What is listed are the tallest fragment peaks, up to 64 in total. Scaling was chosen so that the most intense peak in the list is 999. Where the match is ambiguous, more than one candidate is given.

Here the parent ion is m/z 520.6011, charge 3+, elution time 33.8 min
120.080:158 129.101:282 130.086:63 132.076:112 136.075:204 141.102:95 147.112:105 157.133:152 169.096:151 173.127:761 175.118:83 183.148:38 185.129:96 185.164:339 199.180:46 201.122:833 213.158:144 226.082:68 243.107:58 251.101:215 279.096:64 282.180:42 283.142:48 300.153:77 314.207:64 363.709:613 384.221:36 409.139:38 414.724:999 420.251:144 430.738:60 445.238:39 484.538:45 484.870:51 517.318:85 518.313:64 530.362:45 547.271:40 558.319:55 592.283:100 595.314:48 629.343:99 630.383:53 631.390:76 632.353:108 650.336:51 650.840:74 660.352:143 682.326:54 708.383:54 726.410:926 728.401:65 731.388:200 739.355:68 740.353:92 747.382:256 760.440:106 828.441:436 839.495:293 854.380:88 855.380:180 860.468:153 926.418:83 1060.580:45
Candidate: NQQESLIDDLKEK (prob. 90%)
Mods: none; Chemical formula: C65H110N18O26; Error: -1.5 ppm; Matched intensity: 13%; Cleavages seen: 7 of 12; Protein: HoloCentric chromosome binding Protein (hcp-2, Q22257); Position in protein: 733-745; Protein's organism: Caenorhabditis elegans; Neutral mass: 1558.781 Da
Interpreted peaks: 129.101 -> y(1)-H2O+, 130.086 -> y(1)-NH3+, 147.112 -> y(1)+, 226.082 -> b(2)-NH3+, 243.107 -> b(2)+, 430.738 -> y(7)++, 595.314 -> y(10)++, 632.353 -> y(5)+, 650.336 -> y(11)-H2O++, 650.840 -> y(11)-H2O++ M+1, 747.382 -> y(6)+, 860.468 -> y(7)+, 1060.580 -> y(9)+

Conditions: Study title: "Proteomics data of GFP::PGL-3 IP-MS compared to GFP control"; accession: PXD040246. Sample organism: Caenorhabditis elegans. The sample: material: embryos; treatment: heat stress (26 °C); extract: GFP-Trap immunoprecipitation. The proteins had been digested by trypsin. Instrument: Orbitrap Exploris 480 (fragmentation by HCD).